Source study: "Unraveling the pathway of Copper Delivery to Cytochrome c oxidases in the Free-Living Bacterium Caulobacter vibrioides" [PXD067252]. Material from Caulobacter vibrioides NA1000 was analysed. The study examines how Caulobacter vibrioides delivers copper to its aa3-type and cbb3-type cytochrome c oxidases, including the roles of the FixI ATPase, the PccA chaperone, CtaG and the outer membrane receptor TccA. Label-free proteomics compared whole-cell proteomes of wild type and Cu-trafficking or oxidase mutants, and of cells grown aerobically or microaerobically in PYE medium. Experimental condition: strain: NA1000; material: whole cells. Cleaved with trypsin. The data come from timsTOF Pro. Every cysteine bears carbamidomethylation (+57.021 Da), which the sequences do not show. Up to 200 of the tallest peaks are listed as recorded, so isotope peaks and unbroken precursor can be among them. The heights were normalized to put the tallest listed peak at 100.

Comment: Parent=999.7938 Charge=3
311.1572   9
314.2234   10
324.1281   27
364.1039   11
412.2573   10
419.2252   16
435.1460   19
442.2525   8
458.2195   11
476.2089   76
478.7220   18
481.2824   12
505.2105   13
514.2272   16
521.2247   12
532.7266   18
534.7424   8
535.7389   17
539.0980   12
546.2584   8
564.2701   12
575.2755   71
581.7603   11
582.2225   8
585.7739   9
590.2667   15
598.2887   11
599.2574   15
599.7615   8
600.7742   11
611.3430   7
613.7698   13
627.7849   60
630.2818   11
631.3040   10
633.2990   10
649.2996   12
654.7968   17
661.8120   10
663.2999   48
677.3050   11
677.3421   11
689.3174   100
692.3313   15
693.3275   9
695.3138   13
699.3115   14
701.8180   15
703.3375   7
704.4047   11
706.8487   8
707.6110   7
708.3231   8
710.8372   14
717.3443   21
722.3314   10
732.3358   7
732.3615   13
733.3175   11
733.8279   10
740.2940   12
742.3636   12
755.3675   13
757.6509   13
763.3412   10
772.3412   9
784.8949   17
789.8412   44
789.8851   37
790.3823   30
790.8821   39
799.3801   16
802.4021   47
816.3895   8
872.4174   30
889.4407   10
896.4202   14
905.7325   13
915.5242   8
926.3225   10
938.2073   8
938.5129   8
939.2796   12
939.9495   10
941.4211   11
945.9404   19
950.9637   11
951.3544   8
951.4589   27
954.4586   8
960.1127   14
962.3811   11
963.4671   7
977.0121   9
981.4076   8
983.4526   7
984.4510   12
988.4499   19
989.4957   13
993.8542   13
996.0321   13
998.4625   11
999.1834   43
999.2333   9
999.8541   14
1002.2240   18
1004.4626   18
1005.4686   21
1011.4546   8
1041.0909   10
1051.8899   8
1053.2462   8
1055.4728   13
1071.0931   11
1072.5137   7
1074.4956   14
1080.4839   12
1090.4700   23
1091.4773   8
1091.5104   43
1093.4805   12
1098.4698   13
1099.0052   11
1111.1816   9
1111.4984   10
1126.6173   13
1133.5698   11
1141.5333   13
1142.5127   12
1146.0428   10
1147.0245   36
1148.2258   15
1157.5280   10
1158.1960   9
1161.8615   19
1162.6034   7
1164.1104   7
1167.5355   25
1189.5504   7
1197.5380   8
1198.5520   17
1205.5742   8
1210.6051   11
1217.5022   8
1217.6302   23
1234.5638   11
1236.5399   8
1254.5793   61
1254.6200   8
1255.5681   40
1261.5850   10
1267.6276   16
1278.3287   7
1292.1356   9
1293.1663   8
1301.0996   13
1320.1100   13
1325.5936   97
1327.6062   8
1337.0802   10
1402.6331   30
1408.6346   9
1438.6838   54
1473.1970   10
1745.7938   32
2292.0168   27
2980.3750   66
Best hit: DAHPMAVM(+15.99)TGAVGALSAFYSDSINVDDAR [likely]; alternatively DAHPM(+15.99)AVMTGAVGALSAFYSDSINVDDAR [long shot]
The fragments leave the site open.
Source protein: Citrate synthase (CCNA_01983, A0A0H3C985) | Species: Caulobacter vibrioides
Ions assigned (best match): 476.2089 (y4); 575.2755 (y5); 689.3174 (y6); 802.4021 (y7); 889.4407 (y8); 1004.4626 (y9); 1091.5104 (y10); 546.2584 (y10(2+)); 324.1281 (b3); 722.3314 (b7); 514.2272 (b10(2+)); 1098.4698 (b11); 1197.5380 (b12); 1254.5793 (b13); 627.7849 (b13(2+)); 1325.5936 (b14); 663.2999 (b14(2+)); 1438.6838 (b15); 872.4174 (b18(2+)); 1261.5850 (b25(2+)); 1005.4686 (y20-H2O(2+)); 505.2105 (b10-H2O(2+)); 590.2667 (b12-H2O(2+)); 1236.5399 (b13-H2O); 710.8372 (b15-H2O(2+)); 789.8851 (b17-H2O(2+)); 988.4499 (b20-H2O(2+)); 1146.0428 (b23-H2O(2+)); 419.2252 (internal-LSAF); 790.3823 (b17-H2O(2+) isotope); 790.8821 (b17-H2O(2+) 2nd isotope)